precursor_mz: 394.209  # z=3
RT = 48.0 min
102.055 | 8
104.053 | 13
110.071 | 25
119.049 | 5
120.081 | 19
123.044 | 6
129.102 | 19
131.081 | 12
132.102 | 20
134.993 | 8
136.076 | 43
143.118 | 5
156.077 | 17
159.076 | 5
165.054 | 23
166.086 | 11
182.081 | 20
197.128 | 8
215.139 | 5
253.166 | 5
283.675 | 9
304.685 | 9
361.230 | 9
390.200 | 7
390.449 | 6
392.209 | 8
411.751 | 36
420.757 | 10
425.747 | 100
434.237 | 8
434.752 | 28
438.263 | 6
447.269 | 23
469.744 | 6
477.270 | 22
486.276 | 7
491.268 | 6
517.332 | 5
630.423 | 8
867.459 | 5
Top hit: EIARRLEMY
Confidence in the match: very high, 99%
Alternative assignments: nothing close
Calculated mass: 1179.6070 Da
Backbone bonds with an ion: 4 of 8
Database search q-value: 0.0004
Protein match: FERM, ARHGEF and pleckstrin domain-containing protein 1 (FARP1, Q9Y4F1)
Taxon: Homo sapiens
Measured neutral mass: 1179.605 Da
Annotated peaks: 102.055 [a(1)]; 104.053 [imm M]; 136.076 [imm Y]; 182.081 [y(1)]; 215.139 [a(2)]; 304.685 [b(5)-H2O^2]; 361.230 [b(6)-H2O^2]; 425.747 [b(7)-H2O^2]; 434.237 [y(6)^2]; 434.752 [b(7)^2]; 469.744 [y(7)^2]; 491.268 [b(8)-H2O^2]; 867.459 [y(6)]

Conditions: The sample under study is from Homo sapiens. Conditions of this sample: material: prefrontal cortex, sarkosyl-insoluble filament extract; clinical group: FTLD-TDP type C; extract: sarkosyl-insoluble, chymotrypsin digest; fraction: 3. Digest: chymotrypsin. MS instrument: Q Exactive Plus | fragmentation: HCD.